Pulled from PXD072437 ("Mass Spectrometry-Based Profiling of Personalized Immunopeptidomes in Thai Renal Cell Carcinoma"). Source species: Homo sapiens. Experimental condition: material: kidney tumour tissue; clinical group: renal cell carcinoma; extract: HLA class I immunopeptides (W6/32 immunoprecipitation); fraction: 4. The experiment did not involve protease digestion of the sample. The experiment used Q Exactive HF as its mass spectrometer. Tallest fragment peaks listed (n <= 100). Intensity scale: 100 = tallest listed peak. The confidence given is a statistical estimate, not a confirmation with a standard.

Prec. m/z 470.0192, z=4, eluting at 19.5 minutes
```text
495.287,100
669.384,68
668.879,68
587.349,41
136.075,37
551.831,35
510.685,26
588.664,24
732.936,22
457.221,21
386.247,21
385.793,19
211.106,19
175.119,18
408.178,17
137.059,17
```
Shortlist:
1. LNNAKYAISMARKIGAR - 0.99
Mods: none
Formula: C81H141N27O22S
Monoisotopic mass: 1876.0465 Da
Precursor error: +0.6 ppm
Matched intensity: 82%
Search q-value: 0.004
Organism: Homo sapiens
Measured neutral mass: 1876.048 Da
Labelled peaks:
imm(Y): 136.075
y1: 175.119
b2-17: 211.106
y7^2: 386.247
y9^2: 495.287
y10^2: 551.831
y11^2: 587.349
y16^3: 588.664
y12^2: 668.879
y12^2 13C: 669.384
y13^2: 732.936